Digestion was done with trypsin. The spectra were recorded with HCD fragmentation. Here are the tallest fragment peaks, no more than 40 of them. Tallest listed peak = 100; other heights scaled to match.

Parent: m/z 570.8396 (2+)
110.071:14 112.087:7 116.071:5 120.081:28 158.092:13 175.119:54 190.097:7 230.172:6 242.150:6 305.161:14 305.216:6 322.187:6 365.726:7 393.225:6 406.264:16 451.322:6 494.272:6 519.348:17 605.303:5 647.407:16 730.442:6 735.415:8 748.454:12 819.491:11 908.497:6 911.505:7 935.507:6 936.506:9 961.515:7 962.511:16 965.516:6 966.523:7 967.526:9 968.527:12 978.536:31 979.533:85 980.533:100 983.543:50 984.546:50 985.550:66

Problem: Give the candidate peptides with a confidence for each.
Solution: (tmtpro)-TIQTAFR
Certainty: almost certain
Not ruled out: none

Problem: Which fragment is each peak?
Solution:
* 112.087 = imm. R-NH3
* 120.081 = imm. F
* 158.092 = y1-NH3+
* 175.119 = y1+
* 305.161 = y2-NH3+
* 305.216 = intact tag
* 322.187 = y2+
* 393.225 = y3+
* 406.264 = b1+
* 494.272 = y4+
* 519.348 = b2+
* 605.303 = y5-NH3+
* 647.407 = b3+
* 730.442 = b4-H2O+
* 735.415 = y6+
* 748.454 = b4+
* 819.491 = b5+